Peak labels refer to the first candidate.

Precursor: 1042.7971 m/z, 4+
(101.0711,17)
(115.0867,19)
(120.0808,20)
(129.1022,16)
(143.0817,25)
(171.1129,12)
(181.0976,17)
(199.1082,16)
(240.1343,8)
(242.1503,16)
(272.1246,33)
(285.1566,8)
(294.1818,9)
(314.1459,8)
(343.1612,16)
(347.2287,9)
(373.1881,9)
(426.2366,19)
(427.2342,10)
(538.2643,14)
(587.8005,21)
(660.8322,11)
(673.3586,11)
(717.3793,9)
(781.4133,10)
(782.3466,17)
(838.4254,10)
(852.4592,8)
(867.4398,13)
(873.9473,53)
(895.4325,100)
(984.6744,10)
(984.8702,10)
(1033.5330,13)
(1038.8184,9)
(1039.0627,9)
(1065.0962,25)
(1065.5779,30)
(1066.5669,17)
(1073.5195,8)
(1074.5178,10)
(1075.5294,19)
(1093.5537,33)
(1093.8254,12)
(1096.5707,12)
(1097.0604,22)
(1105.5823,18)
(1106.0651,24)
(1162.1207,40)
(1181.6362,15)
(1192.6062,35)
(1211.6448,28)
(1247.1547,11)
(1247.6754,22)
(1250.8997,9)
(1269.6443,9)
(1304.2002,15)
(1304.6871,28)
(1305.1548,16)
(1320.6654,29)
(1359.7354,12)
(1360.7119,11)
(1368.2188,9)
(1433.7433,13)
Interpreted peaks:
347.2287: y3 +VTK
1105.5823: y19++
1162.1207: y20++ +L
1211.6448: y21++ +V
1247.1547: y22++ +A
1304.2002: y23++ +N
1368.2188: y24++ +Q
782.3466: b6
895.4325: b7 +L
1192.6062: b10 +PTV
1320.6654: b11 +Q
660.8322: b11++
1433.7433: b12 +L
717.3793: b12++
781.4133: b13++ +Q
838.4254: b14++ +N
873.9473: b15++ +A
129.1022: y1-H2O
1096.5707: y19-H2O++
1097.0604: y19-NH3++
1075.5294: b9-H2O
538.2643: b9-H2O++
587.8005: b10-H2O++
867.4398: a7
171.1129: int. AV
181.0976: int. PT-H2O
199.1082: int. PT
242.1503: int. QL
285.1566: int. NAV
314.1459: int. QNA
373.1881: int. QPF
426.2366: int. PTVQ
427.2342: int. LQNA
101.0711: immonium Q
120.0808: immonium F
Call: RGFEEYLPTVQLQNAVLQPFQVTNTMNKFDVNVVTK 90%
PTMs: none
Formula: C188H295N49O56S
Monoisotopic mass: 4167.1463 Da
Source protein: Small ribosomal subunit protein uS9 (rpsI, B2URH5)
Protein positions: 34-69
Observed mass: 4167.159 Da
Stretches of unproven order: R1-Y6, P8-V10, Q18-V33, V34-K36

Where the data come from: Sampled organism(s): Akkermansia muciniphila ATCC BAA-835. Conditions of this sample: strain: MucT (ATCC BAA-835); material: cells; medium: basal medium; treatment: vehicle control; time: 12 h. Enzyme used for proteolysis: trypsin. The mass spectrometer used was Orbitrap Exploris 480, with HCD as the fragmentation method.